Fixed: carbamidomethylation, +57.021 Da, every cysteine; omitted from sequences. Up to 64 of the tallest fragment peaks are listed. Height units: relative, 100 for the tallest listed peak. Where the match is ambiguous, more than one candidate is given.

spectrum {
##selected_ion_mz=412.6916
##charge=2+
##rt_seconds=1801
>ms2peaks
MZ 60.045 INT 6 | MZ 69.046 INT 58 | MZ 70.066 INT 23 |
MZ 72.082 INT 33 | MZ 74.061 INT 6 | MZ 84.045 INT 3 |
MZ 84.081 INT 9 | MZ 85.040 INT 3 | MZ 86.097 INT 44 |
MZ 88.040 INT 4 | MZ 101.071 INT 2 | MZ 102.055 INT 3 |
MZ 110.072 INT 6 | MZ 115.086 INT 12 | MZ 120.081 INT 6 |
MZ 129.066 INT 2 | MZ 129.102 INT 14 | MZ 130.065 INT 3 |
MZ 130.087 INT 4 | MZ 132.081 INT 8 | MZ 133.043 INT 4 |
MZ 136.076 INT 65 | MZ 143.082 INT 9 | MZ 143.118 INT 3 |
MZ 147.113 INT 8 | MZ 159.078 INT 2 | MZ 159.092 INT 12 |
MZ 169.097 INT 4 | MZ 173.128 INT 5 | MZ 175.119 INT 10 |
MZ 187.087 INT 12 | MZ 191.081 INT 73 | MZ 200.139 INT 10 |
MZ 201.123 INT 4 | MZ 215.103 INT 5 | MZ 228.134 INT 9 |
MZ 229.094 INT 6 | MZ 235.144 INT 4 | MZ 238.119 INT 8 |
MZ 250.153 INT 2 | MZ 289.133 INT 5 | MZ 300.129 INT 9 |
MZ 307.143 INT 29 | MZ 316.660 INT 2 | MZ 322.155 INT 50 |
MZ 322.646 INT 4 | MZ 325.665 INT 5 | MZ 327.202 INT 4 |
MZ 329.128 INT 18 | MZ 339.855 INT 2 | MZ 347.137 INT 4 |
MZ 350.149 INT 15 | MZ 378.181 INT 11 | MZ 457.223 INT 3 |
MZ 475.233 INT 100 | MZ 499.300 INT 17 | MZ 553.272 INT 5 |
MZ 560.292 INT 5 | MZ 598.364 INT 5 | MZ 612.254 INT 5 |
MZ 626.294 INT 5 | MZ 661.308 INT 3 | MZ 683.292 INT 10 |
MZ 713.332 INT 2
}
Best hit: YWPACK
Confidence: high
Elemental formula: C39H53N9O9S
Monoisotopic mass: 823.3687 Da
Precursor mass error: -0.1 ppm
Explained intensity: 47%
Source protein: Zinc finger CCCH domain-containing protein 14 (ZC3H14, Q6PJT7)
Observed mass: 823.369 Da
Residues whose order the peaks leave open: none
Ions assigned: 70.07 = immonium P; 84.08 = immonium K-17; 129.10 = y1-18; 130.09 = y1-17; 133.04 = immonium C(cam); 136.08 = immonium Y; 147.11 = y1; 159.09 = immonium W; 169.10 = internal PA; 238.12 = y4(2+); 289.13 = y2-18; 307.14 = y2; 322.16 = a2; 322.65 = y5-17(2+); 329.13 = internal PAC; 350.15 = b2; 378.18 = y3; 457.22 = y4-18; 475.23 = y4; 661.31 = y5

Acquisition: This one is from Homo sapiens. Peptides were produced with trypsin as the protease. Dissociation method: HCD.